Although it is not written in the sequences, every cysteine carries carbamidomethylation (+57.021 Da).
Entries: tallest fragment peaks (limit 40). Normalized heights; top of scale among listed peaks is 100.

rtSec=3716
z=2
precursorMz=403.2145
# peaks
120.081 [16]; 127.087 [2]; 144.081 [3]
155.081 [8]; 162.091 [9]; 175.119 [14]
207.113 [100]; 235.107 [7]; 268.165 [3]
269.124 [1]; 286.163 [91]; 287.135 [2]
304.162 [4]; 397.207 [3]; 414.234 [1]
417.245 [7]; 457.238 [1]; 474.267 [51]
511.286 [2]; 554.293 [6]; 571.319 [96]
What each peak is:
120.081  imm(F)
127.087  PG-CO internal
155.081  PG internal
175.119  y(1)
207.113  a(2)
235.107  b(2)
268.165  PGI internal
286.163  y(5)++
287.135  y(2)-NH3
304.162  y(2)
397.207  PGIE internal
417.245  y(3)
457.238  y(4)-NH3
474.267  y(4)
554.293  y(5)-NH3
571.319  y(5)
Peptide: SFPGIER [confident, 99%]
Error: +1.8 ppm
Explained intensity: 96%
Bond coverage: 5 of 6
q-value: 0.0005
Taxon: Mus musculus
Precursor neutral mass: 804.414 Da

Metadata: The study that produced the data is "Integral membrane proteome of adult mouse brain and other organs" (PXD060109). Taxon: Mus musculus. Experimental condition: genotype: wild type; material: lung; extract: integral membrane fraction (carbonate-extracted); time: adult. The peptides result from digestion with trypsin.